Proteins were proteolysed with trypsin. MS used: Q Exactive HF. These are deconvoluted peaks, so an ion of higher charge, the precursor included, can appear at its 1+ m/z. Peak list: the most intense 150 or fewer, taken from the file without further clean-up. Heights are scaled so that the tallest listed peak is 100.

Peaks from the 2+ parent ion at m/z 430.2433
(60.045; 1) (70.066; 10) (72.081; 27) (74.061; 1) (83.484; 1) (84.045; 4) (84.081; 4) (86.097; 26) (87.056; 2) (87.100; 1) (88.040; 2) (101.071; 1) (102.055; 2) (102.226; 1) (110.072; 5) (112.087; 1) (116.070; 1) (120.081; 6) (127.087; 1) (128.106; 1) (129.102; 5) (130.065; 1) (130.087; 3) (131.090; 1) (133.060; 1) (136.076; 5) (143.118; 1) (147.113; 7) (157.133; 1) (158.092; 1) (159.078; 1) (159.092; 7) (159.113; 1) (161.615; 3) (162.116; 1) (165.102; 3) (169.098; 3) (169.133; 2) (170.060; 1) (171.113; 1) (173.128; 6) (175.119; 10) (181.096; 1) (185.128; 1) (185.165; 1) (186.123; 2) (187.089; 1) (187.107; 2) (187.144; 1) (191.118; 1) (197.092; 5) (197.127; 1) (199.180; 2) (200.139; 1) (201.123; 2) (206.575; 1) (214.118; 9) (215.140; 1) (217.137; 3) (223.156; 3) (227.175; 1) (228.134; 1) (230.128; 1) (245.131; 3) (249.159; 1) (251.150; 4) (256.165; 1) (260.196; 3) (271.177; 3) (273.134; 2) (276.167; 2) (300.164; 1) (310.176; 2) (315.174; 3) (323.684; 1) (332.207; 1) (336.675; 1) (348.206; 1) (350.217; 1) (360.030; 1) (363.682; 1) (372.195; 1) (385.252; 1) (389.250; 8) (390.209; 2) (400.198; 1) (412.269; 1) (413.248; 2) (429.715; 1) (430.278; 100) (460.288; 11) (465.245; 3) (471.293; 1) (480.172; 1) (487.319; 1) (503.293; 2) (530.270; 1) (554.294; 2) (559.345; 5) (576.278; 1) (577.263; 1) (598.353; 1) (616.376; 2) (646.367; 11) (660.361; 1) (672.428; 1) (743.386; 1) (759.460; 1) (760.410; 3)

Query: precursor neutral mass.
The neutral mass is 858.472 Da, from (m/z − 1.00728) × 2.

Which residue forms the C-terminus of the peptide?
The residue is arginine (R).

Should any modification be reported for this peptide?
Nope.

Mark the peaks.
72.081 = imm V, 74.061 = imm T, 86.097 = imm L/I, 87.056 = imm N, 87.100 = imm L/I isotope, 112.087 = imm R-NH3, 157.133 = AL-CO internal, 158.092 = y1-NH3, 159.092 = imm W, 175.119 = y1, 185.128 = AL internal, 186.123 = a2, 187.144 = LT-CO internal, 197.092 = b2-NH3, 197.127 = LT-H2O internal, 214.118 = b2, 215.140 = LT internal, 276.167 = y2, 315.174 = y5-NH3^2+, 323.684 = y5^2+, 372.195 = y6-NH3^2+, 389.250 = y3, 400.198 = b3, 460.288 = y4, 646.367 = y5, 743.386 = y6-NH3, 760.410 = y6

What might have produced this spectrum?
1. VNWALTR (prob. 99%)

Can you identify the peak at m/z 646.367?
m/z 646.367 is labelled y5, which refers to the last 5 residues (WALTR), charge 1+.

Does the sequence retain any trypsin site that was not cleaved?
None.

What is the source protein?
RNA polymerase II C-terminal domain phosphatase-like 3 (CPL3, Q8LL04), residues 1206 to 1212 (shared; other genes: 3).